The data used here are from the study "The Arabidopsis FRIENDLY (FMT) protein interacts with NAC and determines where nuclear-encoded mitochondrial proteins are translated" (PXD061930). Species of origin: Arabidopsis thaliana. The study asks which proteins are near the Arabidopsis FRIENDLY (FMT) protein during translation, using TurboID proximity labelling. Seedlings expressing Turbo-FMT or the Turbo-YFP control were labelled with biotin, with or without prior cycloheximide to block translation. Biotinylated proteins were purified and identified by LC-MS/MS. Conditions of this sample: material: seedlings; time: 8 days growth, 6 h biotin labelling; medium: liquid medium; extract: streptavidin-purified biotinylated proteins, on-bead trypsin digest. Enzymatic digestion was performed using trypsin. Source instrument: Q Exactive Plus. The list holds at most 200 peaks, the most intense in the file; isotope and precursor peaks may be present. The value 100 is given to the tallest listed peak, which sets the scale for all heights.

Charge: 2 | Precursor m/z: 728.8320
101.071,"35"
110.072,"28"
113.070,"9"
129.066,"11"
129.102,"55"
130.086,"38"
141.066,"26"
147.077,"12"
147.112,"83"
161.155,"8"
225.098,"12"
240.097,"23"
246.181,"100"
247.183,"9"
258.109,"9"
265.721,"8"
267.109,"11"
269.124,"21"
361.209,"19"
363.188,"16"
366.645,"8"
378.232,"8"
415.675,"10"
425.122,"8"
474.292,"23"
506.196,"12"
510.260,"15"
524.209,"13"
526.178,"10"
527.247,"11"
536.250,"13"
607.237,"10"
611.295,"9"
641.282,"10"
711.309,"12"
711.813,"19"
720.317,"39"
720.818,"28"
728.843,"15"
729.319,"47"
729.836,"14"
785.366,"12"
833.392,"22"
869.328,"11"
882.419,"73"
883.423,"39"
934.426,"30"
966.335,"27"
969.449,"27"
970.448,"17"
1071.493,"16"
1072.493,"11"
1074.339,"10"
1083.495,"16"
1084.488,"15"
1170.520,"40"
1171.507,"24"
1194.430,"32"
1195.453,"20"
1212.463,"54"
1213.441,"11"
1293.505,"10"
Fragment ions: y1 at 147.112; y3 at 363.188; y4 at 510.260; y5 at 611.295; y7 at 785.366; y8 at 882.419; y9 at 969.449; y10 at 1083.495; y11 at 1170.520; y1-H2O at 129.102; y1-NH3 at 130.086; y12-NH3^2 at 641.282; b2-H2O at 141.066; b3-H2O at 269.124; parent-NH3^2 at 720.317; Imm-Q at 101.071; parent-NH3^2 M+1 at 720.818; y8 M+1 at 883.423; y9 M+1 at 970.448
Peptide matches:
1. GTQSNSPSSTFSEK (almost certain, 99%)
Modified residues: none
Elemental formula: C59H93N17O26
Theoretical neutral mass: 1455.6478 Da
Matched intensity: 43%
Residues the ladder does not order: G1-Q3, S12-E13
Further peaks fit a co-eluting peptide: EQEHTDEDLDVK, charge 2, m/z 729.32; its peaks: y2 at 246.181; b2 at 258.109; y3 at 361.209; y4 at 474.292; b4 at 524.209; y7 at 833.392; b7 at 869.328; y9 at 1071.493; b10 at 1212.463